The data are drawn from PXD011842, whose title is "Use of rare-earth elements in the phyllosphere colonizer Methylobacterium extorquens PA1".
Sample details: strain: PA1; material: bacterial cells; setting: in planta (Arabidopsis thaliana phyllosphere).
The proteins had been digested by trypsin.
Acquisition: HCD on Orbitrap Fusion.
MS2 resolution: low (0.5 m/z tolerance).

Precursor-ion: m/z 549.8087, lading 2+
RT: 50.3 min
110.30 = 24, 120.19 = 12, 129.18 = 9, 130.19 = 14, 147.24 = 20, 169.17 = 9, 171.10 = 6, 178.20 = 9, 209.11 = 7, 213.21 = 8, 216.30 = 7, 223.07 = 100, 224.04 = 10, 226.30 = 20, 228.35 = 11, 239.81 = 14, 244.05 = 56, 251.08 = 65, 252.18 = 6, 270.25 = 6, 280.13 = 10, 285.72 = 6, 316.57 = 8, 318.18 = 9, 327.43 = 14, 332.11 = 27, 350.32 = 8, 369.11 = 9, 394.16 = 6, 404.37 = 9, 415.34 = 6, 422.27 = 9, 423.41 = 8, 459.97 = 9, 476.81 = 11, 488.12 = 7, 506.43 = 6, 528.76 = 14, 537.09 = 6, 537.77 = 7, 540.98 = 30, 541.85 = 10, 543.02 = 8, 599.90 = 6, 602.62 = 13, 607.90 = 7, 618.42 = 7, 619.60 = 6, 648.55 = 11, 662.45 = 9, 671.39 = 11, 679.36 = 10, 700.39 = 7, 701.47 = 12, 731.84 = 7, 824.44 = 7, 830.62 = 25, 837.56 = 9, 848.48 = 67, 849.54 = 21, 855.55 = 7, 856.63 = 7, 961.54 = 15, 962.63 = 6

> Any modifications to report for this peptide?
No, there is none to report.

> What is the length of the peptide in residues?
9 residues long.

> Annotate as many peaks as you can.
147.24 (y1), 244.05 (y2), 848.48 (y7), 961.54 (y8), 251.08 (b2), 350.32 (b3), 855.55 (b7), 129.18 (y1-H2O), 332.11 (b3-H2O), 837.56 (b7-H2O), 223.07 (a2), 540.98 (precursor-H2O++), 120.19 (imm(F)), 849.54 (y7 isotope), 962.63 (y8 isotope)

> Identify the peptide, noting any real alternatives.
HIVAFWTPK
Confidence: near certain
Also possible: -